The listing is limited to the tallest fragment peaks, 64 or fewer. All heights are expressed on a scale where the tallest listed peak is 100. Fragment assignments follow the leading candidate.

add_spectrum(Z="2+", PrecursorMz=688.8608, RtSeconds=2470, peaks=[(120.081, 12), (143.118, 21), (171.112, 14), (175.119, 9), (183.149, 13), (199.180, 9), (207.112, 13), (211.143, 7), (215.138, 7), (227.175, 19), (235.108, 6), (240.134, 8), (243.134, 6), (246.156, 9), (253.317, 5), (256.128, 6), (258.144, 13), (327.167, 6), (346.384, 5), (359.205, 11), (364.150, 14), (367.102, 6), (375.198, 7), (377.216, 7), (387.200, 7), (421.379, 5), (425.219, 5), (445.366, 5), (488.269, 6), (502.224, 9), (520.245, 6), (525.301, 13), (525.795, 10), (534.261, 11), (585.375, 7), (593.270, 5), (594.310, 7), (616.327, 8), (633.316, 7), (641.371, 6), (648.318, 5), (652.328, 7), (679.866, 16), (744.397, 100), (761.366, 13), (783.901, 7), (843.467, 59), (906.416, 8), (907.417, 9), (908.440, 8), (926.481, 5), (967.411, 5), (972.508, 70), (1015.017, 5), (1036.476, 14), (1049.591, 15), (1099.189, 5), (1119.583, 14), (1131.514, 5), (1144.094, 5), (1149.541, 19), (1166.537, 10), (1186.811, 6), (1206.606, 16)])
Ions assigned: 120.081: immonium F; 143.118: a2; 171.112: b2; 175.119: y1; 207.112: int(SF-CO); 215.138: int(LE-CO); 235.108: int(SF); 240.134: b3-H2O; 243.134: int(LE); 246.156: y2; 258.144: b3; 364.150: int(SFE); 375.198: y3; 387.200: b4-H2O; 534.261: b5; 633.316: b6; 744.397: y7; 843.467: y8; 972.508: y9; 1119.583: y10; 1206.606: y11
Possible peptides: {"GISFEVGAQLEAR": "99%"}
Modified residues: none
Mass error: -1.8 ppm
Matched intensity: 54%
Residues the ladder does not order: G1-I2, G7-L10

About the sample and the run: The sample: run type: standard. For these spectra the fragmentation method was HCD. Source: synthetic peptides.